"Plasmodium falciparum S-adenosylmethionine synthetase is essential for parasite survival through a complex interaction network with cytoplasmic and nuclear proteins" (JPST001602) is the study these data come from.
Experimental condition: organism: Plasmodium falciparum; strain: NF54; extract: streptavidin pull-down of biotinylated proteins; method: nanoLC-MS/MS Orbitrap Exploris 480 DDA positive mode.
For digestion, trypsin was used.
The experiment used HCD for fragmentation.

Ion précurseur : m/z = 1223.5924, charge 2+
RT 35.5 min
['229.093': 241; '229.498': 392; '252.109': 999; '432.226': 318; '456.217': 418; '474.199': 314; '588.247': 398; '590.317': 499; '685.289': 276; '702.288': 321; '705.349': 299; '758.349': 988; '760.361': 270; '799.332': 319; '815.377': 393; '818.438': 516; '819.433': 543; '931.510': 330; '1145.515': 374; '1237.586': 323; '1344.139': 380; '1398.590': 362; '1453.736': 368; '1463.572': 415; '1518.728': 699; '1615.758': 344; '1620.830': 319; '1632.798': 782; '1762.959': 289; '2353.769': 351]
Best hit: MDINNNILNNNNMILDDNTIK
Probability correct: 90%
Calculated monoisotopic mass: 2445.1628 Da | Share of listed intensity explained: 29% | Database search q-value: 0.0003
Fragment assignments:
y5	590.317
y6	705.349
y7	818.438
y8	931.510
y13	1518.728
b4	474.199
b5	588.247
b6	702.288
b7	815.377